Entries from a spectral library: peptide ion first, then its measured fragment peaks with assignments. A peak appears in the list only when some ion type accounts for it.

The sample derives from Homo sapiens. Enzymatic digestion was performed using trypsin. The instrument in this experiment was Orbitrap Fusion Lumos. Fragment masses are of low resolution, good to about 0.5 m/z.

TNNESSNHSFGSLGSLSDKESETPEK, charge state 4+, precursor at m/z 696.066
188.14 18 a2
198.20 20 b2-H2O
199.16 52 b2-NH3
216.15 100 b2
258.21 18 y2-H2O
276.23 15 y2
313.18 20 b3-NH3
330.19 14 b3
355.30 10 y3-H2O
373.29 81 y3
374.33 20 y3 iso1
442.32 13 b4-NH3
459.32 12 b4
474.40 64 y4
475.41 14 y4 iso1
575.28 15 y10(2+)
632.22 23 y11(2+) or b12(2+)
675.55 20 y12(2+)
690.51 18 y6
704.16 66 y13(2+)
746.46 19 y21(3+)
760.64 28 y14(2+) or b15(2+)
775.35 76 y22(3+)
818.52 50 y23(3+)
819.49 31 y7
832.67 45 y16(2+)
906.26 34 y17(2+)
947.55 20 y8
949.81 42 y18(2+)
1018.38 15 y19(2+)
1062.52 20 y9
1063.61 10 y9 iso1
1149.59 32 y10
1150.56 18 y10 iso1
1262.70 7 y11
1406.72 11 y13
1407.73 10 y13 iso1
Estimated confidence: very high, 99%

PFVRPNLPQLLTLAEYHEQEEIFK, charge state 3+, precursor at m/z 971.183
294.18 49 y2
407.27 23 y3
500.31 26 b4
525.55 88 b9(2+)
530.50 31 y8(2+)
582.02 84 b10(2+)
612.10 25 y9(2+)
638.49 37 b11(2+)
648.44 19 y5-NH3
680.07 74 b12-H2O(2+)
688.94 30 b12(2+)
712.17 31 y11(2+)
768.60 36 y12(2+)
819.22 28 y13(2+)
824.62 35 b7
845.62 21 b15(2+)
875.73 18 y14(2+)
922.57 33 y7
923.60 24 y7 iso1
965.56 67 parent-H2O(3+)
1059.71 100 y8
1060.66 46 y8 iso1
1189.02 51 b20(2+)
1222.66 40 y9
1253.56 90 b21(2+)
1275.93 27 b11
1310.15 57 b22(2+)
1351.81 35 y10
1352.69 27 y10 iso1
1422.82 59 y11
1423.84 60 y11 iso1
1535.89 19 y12
1537.01 15 y12 iso1
1636.96 30 y13
1637.98 32 y13 iso1
Estimated confidence: very high, 99%

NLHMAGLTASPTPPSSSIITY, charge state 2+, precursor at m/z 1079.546
182.12 12 y1
265.12 5 y2-H2O
283.18 30 y2
347.24 6 b3-H2O
365.30 27 b3
396.25 6 y3
496.26 31 b4
549.40 10 b5-H2O
567.37 29 b5
624.36 21 b6
625.17 9 b6 iso1
683.48 12 y6
695.04 10 b14(2+)
737.46 44 b7
738.53 16 b7 iso1
820.53 13 b8-H2O
838.61 19 b8
839.70 8 b8 iso1
891.57 40 b9-H2O
909.61 19 b9
910.48 14 b9 iso1
964.60 75 y9
965.62 20 y9 iso1
978.58 29 b10-H2O
996.60 68 b10
997.64 25 b10 iso1
1093.61 8 b11
1094.52 6 b11 iso1
1162.63 10 y11
1166.71 6 a12
1176.74 35 b12-H2O
1177.75 16 b12-H2O iso1
1194.75 100 b12
1195.70 36 b12 iso1
1632.96 5 b17-NH3
1649.84 9 b17
1650.93 5 b17 iso1
1762.97 4 b18
1876.12 4 b19
Estimated confidence: very high, 99%

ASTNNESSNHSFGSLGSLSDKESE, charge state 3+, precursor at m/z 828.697
159.15 29 b2
235.13 15 y2
242.18 31 b3-H2O
346.26 9 y3-H2O or a4
356.18 15 b4-H2O
374.19 14 b4
460.35 15 a5
492.28 26 y4
607.31 21 y5
694.34 91 y6
695.33 32 y6 iso1
807.41 39 y7
894.60 58 y8
895.64 19 y8 iso1
934.74 100 y18(2+)
951.59 93 y9
952.51 61 y9 iso1
999.33 42 y19(2+)
1056.32 64 y20(2+)
1064.65 27 y10
1112.96 31 y21(2+)
1163.95 32 y22(2+)
1169.34 32 b23(2+)
1208.70 29 y12
1209.77 17 y12 iso1
1355.73 11 y13
1356.80 8 y13 iso1
1442.81 10 y14
Estimated confidence: very high, 99%